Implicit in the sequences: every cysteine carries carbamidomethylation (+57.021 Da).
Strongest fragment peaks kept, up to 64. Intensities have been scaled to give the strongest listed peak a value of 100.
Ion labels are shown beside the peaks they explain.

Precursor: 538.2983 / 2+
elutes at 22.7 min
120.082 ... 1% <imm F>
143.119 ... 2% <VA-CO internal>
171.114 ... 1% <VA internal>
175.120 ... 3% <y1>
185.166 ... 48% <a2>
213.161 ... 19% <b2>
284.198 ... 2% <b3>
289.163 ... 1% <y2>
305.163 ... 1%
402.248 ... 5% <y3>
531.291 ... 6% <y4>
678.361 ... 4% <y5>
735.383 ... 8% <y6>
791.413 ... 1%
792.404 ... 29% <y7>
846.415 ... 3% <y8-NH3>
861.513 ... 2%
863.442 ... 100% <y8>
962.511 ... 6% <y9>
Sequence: LVAGGFELNR, probability 99%
Mods: none | Elemental formula: C48H78N14O14 | Calculated monoisotopic mass: 1074.5822 Da | Intensity explained: 98% | Cleavages seen: 9 of 9 | Organism: Kuenenia stuttgartiensis | Order not fixed by the main ion series: none

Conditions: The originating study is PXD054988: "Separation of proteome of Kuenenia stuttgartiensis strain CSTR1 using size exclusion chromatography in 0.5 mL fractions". organism=Candidatus Kuenenia stuttgartensis. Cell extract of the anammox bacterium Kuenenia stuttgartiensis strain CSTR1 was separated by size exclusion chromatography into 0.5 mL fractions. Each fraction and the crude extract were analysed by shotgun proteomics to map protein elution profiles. Recorded for this sample: run type: fraction series; strain: CSTR1; material: cell extract; extract: size exclusion fraction F4 (0.5 mL); fraction: F4. Digestion enzyme: trypsin. The peptide ions were fragmented by HCD; the mass spectrometer was Orbitrap Fusion.